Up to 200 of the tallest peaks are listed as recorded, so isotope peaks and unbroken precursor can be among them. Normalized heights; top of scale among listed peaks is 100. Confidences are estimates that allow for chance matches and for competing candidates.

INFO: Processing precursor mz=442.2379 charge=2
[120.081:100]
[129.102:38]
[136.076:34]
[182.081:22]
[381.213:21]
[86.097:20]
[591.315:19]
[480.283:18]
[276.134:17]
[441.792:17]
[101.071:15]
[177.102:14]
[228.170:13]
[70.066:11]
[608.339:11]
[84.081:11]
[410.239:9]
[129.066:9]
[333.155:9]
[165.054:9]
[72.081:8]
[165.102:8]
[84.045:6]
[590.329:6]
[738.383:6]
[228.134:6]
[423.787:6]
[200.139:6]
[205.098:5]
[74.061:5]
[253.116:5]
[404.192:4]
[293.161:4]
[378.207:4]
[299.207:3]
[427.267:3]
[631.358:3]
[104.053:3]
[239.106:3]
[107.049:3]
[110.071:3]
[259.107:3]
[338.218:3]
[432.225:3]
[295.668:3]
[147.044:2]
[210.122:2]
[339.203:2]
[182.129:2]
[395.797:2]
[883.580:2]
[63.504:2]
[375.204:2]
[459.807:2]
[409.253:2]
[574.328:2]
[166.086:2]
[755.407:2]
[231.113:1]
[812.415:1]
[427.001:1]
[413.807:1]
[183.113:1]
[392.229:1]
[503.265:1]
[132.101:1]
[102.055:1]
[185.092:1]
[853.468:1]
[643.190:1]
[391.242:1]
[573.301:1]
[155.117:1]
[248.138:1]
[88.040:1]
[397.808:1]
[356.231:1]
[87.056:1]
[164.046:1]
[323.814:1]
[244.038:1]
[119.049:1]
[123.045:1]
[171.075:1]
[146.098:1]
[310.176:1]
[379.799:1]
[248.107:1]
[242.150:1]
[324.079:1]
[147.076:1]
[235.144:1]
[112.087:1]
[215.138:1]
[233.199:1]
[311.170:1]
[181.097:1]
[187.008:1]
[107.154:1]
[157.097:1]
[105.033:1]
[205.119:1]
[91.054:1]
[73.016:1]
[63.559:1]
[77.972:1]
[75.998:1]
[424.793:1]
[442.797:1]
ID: AGFQVKAY - 99%
Mods: none
Formula: C42H62N10O11
Calculated mass: 882.4600 Da
Mass error: +1.5 ppm
Share of listed intensity explained: 64%
Backbone bonds with an ion: 6 of 7
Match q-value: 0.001
Organism: Homo sapiens
Annotation: 182.081 (y1) | 253.116 (y2) | 381.213 (y3) | 480.283 (y4) | 608.339 (y5) | 755.407 (y6) | 378.207 (y6 2+) | 129.066 (b2) | 276.134 (b3) | 404.192 (b4) | 503.265 (b5) | 631.358 (b6) | 591.315 (y5-NH3) | 738.383 (y6-NH3) | 101.071 (a2) | 248.138 (a3) | 177.102 (internal GF-CO) | 200.139 (internal KA) | 205.098 (internal GF) | 228.134 (internal QV) | 228.170 (internal VK) | 299.207 (internal VKA) | 333.155 (internal GFQ) | 356.231 (internal QVK) | 375.204 (internal FQV) | 427.267 (internal QVKA) | 432.225 (internal GFQV) | 72.081 (immonium V) | 84.045 (immonium Q-NH3) | 84.081 (immonium K-NH3) | 120.081 (immonium F) | 136.076 (immonium Y)

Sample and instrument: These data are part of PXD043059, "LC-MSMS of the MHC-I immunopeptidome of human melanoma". The specimen is from Homo sapiens. Sample details: extract: MHC class I immunoprecipitated peptides. These are peptides measured without any protease digest. The instrument was orbitrap.